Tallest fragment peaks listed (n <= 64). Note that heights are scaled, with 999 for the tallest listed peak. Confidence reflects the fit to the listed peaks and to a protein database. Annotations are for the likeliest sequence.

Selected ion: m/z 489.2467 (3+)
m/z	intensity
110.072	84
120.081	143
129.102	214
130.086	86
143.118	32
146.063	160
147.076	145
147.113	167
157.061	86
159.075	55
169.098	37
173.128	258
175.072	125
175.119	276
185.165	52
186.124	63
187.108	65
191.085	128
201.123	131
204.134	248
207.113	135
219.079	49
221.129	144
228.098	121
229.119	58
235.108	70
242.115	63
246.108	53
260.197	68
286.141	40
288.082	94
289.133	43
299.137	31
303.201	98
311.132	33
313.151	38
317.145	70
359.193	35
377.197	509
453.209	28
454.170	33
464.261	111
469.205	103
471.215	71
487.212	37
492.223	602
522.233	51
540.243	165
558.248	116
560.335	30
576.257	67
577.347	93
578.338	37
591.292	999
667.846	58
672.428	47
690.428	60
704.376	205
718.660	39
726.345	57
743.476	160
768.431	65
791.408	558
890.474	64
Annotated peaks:
- y1, 175.119
- y3, 377.197
- y4, 492.223
- y5, 591.292
- y6, 704.376
- y7, 791.408
- y8, 890.474
- b2, 175.072
- b3, 246.108
- b4, 317.145
- b7, 576.257
- y2-NH3, 289.133
- b2-H2O, 157.061
- b3-H2O, 228.098
- b4-H2O, 299.137
- b6-H2O, 487.212
- b7-H2O, 558.248
- a2, 147.076
- SA internal, 159.075
- VS-H2O internal, 169.098
- SI-CO internal, 173.128
- VS internal, 187.108
- SI internal, 201.123
- VDA internal, 286.141
- STAV internal, 359.193
Match: SSAASTAVSIVDAMR, probability 0.99
Chemical formula: C59H104N18O23S
Precursor error: -4.1 ppm
Cleavages seen: 10 of 14
From protein: malate dehydrogenase (NADP(+)) (LOC100837587, I1I014)
Protein positions: 330-344
Species: Brachypodium distachyon
Order taken from the database: S5-A7, A13-M14

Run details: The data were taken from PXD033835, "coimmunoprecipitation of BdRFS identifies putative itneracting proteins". Sample from Brachypodium distachyon. Experimental condition: material: leaf; health: healthy; extract: co-immunoprecipitation eluate, in-gel trypsin digest. Digestion protease: trypsin. Data acquired on Q Exactive HF. Where isotope peaks gave a fragment's charge, it was converted to its singly charged m/z.